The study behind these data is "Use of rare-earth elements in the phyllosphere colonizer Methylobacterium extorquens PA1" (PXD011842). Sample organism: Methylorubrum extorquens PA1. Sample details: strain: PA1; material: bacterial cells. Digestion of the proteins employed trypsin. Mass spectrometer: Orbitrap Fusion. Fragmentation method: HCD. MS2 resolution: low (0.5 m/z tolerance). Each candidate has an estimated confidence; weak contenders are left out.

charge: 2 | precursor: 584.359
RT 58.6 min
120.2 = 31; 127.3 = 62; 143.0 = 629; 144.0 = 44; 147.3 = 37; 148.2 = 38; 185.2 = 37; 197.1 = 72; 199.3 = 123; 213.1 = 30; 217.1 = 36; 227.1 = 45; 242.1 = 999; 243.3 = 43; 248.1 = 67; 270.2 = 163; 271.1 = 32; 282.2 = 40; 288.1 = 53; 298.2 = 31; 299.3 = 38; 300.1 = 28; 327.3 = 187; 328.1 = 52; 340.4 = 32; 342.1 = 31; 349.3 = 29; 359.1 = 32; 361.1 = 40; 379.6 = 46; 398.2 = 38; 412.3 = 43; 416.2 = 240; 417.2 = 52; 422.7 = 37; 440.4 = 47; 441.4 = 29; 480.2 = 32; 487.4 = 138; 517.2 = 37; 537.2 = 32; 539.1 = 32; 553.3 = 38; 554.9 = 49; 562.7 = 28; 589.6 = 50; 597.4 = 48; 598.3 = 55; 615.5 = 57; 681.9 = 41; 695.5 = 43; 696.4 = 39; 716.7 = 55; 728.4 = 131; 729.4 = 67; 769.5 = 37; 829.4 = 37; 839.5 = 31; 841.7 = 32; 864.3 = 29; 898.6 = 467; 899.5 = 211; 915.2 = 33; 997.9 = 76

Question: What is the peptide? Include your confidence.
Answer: (cam)-LVGLIQAPATK (0.85) / something else (0.15)

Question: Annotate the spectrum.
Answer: 242.1: a2, 143.0: a1, 898.6: y9, 416.2: y4, 899.5: y9 isotope, 327.3: b3, 270.2: b2, 487.4: y5, 728.4: y7, 248.1: y2, 729.4: y7 isotope, 615.5: y6, 598.3: y6-NH3, 417.2: y4 isotope, 597.4: y6-H2O, 440.4: b4, 553.3: b5, 147.3: y1, 841.7: y8